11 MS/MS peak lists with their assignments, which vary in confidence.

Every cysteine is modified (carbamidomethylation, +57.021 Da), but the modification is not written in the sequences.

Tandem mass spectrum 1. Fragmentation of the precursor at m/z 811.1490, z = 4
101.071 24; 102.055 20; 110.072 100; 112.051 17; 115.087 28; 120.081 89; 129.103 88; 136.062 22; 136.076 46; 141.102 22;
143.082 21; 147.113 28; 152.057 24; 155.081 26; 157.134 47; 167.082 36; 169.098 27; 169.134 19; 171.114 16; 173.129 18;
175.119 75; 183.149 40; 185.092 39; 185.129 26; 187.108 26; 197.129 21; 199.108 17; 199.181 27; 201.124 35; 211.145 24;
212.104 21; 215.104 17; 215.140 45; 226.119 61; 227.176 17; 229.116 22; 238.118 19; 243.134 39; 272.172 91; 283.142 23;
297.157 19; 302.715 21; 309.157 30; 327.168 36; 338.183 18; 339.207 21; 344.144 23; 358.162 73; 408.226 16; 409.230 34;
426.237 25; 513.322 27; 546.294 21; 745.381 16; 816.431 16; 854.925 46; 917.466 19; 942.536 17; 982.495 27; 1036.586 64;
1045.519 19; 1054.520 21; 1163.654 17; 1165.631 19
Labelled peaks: no assignments
Match: not identified

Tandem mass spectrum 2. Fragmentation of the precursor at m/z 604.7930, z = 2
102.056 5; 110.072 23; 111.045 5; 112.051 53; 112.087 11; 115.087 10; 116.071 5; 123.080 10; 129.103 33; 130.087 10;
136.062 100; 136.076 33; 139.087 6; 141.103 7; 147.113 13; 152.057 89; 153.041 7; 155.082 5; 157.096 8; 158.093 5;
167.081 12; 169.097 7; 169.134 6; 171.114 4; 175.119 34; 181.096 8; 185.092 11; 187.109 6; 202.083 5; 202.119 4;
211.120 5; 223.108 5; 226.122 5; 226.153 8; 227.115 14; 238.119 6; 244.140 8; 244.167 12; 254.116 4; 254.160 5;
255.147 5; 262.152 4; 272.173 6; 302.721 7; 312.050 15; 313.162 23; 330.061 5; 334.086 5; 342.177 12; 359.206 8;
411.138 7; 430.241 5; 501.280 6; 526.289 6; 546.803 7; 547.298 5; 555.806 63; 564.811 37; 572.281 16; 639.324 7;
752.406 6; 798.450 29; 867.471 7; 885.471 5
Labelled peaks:
175.12  y1
262.15  y2
359.21  y3
430.24  y4
501.28  y5
798.45  y8
244.14  b2
411.14  b3
158.09  y1-NH3
342.18  y3-NH3
867.47  y9-H3PO4
227.12  b2-NH3
313.16  b3-H3PO4
752.41  b8-H3PO4
555.81  prec-H3PO4 2+
112.09  immonium R-NH3
Match: SRS[Phospho]PSLAAPSR, 98%
Mods: phosphorylation on S3; Elemental formula: C46H82N17O19P; Backbone bonds with an ion: 7 of 10; Stretches of unproven order: S1-R2, P4-L6

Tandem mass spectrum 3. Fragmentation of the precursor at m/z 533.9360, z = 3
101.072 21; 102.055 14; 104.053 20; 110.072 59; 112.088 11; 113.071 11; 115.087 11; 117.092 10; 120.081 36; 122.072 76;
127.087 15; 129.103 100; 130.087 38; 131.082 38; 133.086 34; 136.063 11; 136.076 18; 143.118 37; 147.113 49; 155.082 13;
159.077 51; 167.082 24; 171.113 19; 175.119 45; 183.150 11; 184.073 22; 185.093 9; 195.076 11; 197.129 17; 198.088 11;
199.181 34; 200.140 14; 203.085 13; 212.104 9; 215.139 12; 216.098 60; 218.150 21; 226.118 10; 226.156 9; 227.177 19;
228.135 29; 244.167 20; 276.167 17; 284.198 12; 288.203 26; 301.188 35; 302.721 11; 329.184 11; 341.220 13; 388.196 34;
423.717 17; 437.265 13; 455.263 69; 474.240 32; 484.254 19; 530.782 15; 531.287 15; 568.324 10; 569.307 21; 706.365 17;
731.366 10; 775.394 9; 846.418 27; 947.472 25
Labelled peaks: no assignments
Match: no confident match

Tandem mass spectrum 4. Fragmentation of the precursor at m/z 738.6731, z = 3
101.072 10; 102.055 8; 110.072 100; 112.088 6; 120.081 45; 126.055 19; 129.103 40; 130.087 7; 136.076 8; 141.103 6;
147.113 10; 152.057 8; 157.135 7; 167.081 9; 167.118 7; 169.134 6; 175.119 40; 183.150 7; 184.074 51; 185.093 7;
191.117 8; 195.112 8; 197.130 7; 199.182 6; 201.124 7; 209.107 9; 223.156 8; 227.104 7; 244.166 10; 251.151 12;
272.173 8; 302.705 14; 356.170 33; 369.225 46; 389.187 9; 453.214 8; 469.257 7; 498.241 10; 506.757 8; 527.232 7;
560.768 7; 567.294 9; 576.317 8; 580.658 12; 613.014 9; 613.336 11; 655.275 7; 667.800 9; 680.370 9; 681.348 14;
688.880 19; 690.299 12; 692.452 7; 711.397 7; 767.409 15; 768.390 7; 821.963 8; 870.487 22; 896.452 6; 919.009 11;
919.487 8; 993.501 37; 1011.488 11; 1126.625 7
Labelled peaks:
175.12  y1
272.17  y2
369.23  y3
356.17  b3
469.26  b4
498.24  b9 2+
567.29  y5-H3PO4
680.37  y6-H3PO4
767.41  y7-H3PO4
896.45  y8-H3PO4
993.50  y9-H3PO4
191.12  a2
167.12  PP-CO internal
195.11  PP internal
201.12  LS internal
209.11  AH internal
223.16  HL-CO internal
227.10  PE internal
251.15  HL internal
101.07  immonium Q
102.06  immonium E
110.07  immonium H
112.09  immonium R-NH3
120.08  immonium F
Match: FAHLSSTHNQPESIES[Phospho]PPR, 95%
Mods: phosphorylation on S16; Elemental formula: C92H141N28O34P; Backbone bonds with an ion: 6 of 18; Stretches of unproven order: F1-H3, S5-N9, Q10-S16

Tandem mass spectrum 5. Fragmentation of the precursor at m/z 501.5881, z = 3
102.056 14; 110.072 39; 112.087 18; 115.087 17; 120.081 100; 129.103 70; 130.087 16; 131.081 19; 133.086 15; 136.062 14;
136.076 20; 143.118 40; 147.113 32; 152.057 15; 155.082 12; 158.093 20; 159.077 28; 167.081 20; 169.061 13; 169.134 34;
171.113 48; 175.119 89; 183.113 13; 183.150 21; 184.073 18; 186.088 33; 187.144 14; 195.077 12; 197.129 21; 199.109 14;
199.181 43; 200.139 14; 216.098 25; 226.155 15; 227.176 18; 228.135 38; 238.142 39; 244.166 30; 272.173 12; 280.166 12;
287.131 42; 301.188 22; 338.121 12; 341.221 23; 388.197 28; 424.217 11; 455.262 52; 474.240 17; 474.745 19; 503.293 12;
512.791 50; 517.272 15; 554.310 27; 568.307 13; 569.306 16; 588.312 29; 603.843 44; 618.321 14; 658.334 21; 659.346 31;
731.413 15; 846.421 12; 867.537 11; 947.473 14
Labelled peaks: no assignments
Match: no reliable match

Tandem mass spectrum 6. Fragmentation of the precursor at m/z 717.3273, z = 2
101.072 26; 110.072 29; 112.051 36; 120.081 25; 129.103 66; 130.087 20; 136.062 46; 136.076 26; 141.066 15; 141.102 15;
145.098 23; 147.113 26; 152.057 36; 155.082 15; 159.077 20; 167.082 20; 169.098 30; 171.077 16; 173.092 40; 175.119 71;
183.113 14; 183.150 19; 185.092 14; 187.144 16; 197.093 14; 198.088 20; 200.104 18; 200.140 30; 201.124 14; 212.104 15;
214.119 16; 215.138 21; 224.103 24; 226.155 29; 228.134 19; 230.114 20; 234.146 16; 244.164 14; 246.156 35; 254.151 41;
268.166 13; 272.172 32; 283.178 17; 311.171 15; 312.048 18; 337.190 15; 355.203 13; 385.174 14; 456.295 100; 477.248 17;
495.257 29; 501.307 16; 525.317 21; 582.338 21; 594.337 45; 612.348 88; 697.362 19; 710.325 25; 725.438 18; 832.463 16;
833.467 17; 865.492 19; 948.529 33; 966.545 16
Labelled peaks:
175.12  y1
246.16  y2
456.30  y4
710.33  y6
159.08  b2
525.32  y5-H3PO4
612.35  y6-H3PO4
725.44  y7-H3PO4
141.07  b2-H2O
254.15  b3-H2O
244.16  a3
Match: GTITS[Phospho]AISS[Phospho]PIAR, 45%; alternatively GTIT[Phospho]SAISS[Phospho]PIAR, 45%
Too few site-determining ions to place the modification firmly.

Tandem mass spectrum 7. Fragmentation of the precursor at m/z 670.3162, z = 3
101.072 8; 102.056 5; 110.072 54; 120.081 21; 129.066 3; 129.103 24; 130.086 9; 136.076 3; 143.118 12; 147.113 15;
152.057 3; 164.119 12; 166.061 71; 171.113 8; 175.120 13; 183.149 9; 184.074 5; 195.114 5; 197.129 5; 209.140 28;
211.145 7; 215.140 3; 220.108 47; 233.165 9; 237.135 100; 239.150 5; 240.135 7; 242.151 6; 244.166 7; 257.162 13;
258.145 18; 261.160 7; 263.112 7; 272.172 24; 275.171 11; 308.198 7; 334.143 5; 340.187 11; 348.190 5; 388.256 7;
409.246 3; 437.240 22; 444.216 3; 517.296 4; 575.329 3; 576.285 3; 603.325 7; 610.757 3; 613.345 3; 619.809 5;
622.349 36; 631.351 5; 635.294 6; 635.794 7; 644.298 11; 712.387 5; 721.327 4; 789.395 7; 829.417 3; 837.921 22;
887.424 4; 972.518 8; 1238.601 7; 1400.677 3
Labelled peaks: no assignments
Match: not identified

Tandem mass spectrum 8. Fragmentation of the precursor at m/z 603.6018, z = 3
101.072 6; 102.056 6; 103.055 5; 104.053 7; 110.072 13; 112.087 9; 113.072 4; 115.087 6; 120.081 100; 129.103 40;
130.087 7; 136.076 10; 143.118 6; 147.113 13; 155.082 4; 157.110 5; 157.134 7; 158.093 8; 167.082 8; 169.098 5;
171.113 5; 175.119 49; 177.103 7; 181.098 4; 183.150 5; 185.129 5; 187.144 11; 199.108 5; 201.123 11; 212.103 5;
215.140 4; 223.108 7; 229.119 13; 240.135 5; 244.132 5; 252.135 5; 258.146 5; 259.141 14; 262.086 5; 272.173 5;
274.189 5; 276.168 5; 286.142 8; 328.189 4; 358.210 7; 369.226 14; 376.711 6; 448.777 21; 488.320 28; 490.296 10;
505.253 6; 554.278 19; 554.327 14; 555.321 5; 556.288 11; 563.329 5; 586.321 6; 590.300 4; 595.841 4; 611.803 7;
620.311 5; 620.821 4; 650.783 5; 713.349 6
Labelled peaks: no assignments
Match: not identified

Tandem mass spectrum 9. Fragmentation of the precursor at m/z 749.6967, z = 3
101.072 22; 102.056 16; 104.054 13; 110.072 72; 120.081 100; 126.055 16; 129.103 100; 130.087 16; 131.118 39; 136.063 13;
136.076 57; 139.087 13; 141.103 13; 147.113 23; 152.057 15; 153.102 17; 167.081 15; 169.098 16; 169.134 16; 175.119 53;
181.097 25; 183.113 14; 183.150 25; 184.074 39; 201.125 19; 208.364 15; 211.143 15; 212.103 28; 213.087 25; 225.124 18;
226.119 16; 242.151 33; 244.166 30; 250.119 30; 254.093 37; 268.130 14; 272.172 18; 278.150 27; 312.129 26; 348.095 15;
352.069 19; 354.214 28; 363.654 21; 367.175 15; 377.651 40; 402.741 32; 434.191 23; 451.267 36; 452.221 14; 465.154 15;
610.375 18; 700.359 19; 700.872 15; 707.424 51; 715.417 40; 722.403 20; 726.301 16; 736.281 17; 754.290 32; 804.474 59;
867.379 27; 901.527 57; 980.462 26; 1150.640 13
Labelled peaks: no assignments
Match: no reliable match

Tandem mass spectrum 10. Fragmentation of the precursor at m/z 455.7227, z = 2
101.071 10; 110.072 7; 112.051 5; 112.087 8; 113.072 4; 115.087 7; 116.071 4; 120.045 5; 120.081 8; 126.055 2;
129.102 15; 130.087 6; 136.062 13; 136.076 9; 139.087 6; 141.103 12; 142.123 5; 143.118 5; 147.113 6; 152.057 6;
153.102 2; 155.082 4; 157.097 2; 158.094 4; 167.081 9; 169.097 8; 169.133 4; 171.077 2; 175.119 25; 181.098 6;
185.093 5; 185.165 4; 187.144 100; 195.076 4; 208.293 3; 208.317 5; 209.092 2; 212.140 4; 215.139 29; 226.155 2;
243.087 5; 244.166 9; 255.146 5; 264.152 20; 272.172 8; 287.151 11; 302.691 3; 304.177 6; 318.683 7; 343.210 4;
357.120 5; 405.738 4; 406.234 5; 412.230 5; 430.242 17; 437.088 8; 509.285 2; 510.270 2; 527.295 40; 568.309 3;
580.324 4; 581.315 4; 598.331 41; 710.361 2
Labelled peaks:
175.12  y1
215.14  b2
158.09  y1-NH3
343.21  y3-H3PO4
430.24  y4-H3PO4
527.30  y5-H3PO4
264.15  y5-H3PO4 2+
598.33  y6-H3PO4
187.14  a2
141.10  AP-CO internal
157.10  PS-CO internal
167.08  PS-H2O internal
169.10  AP internal
185.09  PS internal
112.09  immonium R-NH3
Match: TIAPSVS[Phospho]R, 50%; alternatively TIAPS[Phospho]VSR, 45%
Too few site-determining ions to place the modification firmly.

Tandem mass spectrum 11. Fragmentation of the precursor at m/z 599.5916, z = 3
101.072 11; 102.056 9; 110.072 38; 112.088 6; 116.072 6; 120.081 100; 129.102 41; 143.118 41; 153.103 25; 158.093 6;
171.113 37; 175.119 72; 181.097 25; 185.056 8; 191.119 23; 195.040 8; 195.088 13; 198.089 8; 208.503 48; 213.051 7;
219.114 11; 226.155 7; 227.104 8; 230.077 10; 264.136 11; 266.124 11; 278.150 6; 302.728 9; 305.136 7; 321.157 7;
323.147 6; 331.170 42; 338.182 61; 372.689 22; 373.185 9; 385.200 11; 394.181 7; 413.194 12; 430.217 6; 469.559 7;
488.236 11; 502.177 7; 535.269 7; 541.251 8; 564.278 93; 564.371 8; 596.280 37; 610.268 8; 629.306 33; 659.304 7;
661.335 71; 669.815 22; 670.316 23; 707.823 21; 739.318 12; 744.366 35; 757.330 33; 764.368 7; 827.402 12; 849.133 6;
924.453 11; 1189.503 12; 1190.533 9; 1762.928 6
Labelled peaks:
175.12  y1
338.18  y2
564.28  y4
661.34  y5
331.17  y5 2+
219.11  b2
413.19  b4
541.25  b5
757.33  b7
158.09  y1-NH3
321.16  y2-NH3
744.37  y6-H3PO4
372.69  y6-H3PO4 2+
610.27  b6-H2O
739.32  b7-H2O
191.12  a2
385.20  a4
195.09  GH internal
227.10  EP internal
266.12  HQ internal
323.15  GHQ internal
394.18  AGHQ internal
101.07  immonium Q
102.06  immonium E
110.07  immonium H
112.09  immonium R-NH3
120.08  immonium F
373.19  y6-H3PO4 2+ isotope
Match: FAGHQSEPTT[Phospho]PPEYR, 99%
Mods: phosphorylation on T10; Elemental formula: C76H110N21O28P; Backbone bonds with an ion: 8 of 14; Stretches of unproven order: F1-A2, G3-H4, S6-E7, P8-T10, P12-E13

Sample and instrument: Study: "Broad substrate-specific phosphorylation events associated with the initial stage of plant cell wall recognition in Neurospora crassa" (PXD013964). Sample origin: Neurospora crassa. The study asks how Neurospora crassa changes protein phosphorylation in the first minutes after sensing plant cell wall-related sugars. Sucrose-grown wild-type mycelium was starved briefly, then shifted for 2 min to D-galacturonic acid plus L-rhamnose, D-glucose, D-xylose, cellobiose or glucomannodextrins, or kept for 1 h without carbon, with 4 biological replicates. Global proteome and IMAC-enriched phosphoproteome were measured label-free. Spectrometer: Q Exactive.